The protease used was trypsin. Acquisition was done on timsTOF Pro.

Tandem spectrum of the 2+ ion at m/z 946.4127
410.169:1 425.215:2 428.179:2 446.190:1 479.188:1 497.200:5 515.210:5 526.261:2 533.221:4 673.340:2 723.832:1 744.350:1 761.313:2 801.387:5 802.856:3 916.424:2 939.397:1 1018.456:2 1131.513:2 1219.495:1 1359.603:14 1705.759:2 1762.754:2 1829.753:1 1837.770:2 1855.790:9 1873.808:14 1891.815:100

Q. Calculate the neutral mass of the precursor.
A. The calculation (m/z − 1.00728) × 2 returns 1890.811 Da.

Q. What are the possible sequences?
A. EGTGTSPMNTDGAFTSYR
How sure: near certain

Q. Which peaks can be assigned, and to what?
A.
  1891.815 parent+
  1359.603 y12+
  801.387 y7+
  515.210 b6-H2O+
  533.221 b6+
  802.856 y15++
  425.215 y3+
  761.313 b8+
  1762.754 y17+
  673.340 y5+
  1131.513 y10+
  526.261 y4+
  916.424 y8+
  1705.759 y16+
  428.179 b5-H2O+
  446.190 b5+
  723.832 y13++
  1219.495 b13+

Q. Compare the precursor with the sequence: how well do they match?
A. A theoretical m/z of 946.4100 puts the error at +2.9 ppm.

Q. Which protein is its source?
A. Uncharacterized protein (SAMN05444388_10328, A0A1M5KDT6), residues 116 to 133.

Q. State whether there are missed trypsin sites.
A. No site was missed.